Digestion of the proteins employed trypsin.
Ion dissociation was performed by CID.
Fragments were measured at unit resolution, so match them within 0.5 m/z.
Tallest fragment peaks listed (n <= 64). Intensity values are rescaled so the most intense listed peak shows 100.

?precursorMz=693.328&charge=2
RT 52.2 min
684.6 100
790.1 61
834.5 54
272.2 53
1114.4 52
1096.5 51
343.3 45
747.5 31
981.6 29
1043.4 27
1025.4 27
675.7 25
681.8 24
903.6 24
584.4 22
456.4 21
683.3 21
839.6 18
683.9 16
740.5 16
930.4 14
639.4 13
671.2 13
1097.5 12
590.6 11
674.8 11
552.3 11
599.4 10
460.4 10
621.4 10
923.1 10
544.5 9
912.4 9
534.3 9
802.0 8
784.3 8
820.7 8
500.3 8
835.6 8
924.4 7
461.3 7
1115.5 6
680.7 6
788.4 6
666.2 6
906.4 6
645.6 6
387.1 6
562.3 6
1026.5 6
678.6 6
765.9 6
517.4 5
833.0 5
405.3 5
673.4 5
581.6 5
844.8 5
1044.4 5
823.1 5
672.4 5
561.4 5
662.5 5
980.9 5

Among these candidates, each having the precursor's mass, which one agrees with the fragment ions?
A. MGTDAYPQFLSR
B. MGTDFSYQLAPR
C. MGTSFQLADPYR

B, MGTDFSYQLAPR. Matched fragment ions of the b and y series: 6 for A, 16 for B and 3 for C.

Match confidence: 0.99
Peak identities: 272.2 [y2] | 343.3 [y3] | 387.1 [b4-H2O] | 405.3 [b4] | 456.4 [y4] | 534.3 [b5-H2O] | 552.3 [b5] | 584.4 [y5] | 599.4 [y10++] | 621.4 [b6-H2O] | 639.4 [b6] | 684.6 [parent-H2O++] | 747.5 [y6] | 784.3 [b7-H2O] | 834.5 [y7] | 835.6 [y7 M+1] | 912.4 [b8-H2O] | 930.4 [b8] | 981.6 [y8] | 1025.4 [b9-H2O] | 1043.4 [b9] | 1044.4 [b9 M+1] | 1096.5 [y9] | 1114.4 [b10] | 1115.5 [b10 M+1]